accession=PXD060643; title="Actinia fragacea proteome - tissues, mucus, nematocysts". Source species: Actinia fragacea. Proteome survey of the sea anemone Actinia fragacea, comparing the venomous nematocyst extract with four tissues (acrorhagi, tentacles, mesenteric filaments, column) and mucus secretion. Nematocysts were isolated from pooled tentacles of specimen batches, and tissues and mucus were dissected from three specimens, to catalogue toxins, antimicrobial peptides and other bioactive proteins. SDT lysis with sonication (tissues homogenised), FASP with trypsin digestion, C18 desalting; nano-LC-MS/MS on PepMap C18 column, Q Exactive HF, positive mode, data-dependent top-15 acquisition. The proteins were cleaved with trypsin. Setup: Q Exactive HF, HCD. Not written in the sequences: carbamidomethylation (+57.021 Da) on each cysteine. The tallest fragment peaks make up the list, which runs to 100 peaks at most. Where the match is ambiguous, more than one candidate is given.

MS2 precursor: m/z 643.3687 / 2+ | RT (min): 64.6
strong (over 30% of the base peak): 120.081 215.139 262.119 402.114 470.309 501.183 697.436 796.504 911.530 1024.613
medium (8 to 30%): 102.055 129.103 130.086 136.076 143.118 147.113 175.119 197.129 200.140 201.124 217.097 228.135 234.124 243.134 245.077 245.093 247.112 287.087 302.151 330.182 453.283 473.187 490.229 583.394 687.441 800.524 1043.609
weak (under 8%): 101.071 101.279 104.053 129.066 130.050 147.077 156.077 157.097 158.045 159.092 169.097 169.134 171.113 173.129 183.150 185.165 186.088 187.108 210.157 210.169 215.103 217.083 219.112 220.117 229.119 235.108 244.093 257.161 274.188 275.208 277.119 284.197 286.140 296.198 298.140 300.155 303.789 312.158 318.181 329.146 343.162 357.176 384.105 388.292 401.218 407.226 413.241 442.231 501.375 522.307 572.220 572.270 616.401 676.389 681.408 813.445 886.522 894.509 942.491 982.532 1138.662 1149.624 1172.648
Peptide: LEDQLADILKK, 90%
PTMs: none | Theoretical neutral mass: 1284.7289 Da | Explained intensity: 15% | From protein: Spectrin alpha chain, non-erythrocytic 1-like (LOC116308157, A0A6P8J9G7) | Specificity: one end was not made by the enzyme | Residues the ladder does not order: D3-Q4
Fragment ions: 101.071 is Q immonium, 102.055 is E immonium, 129.103 is y1-H2O, 130.086 is y1-NH3, 147.113 is y1, 215.139 is a2, 243.134 is b2, 275.208 is y2, 388.292 is y3, 501.375 is y4, 522.307 is y9^2, 616.401 is y5, 687.441 is y6, 800.524 is y7, 1043.609 is y9, 1172.648 is y10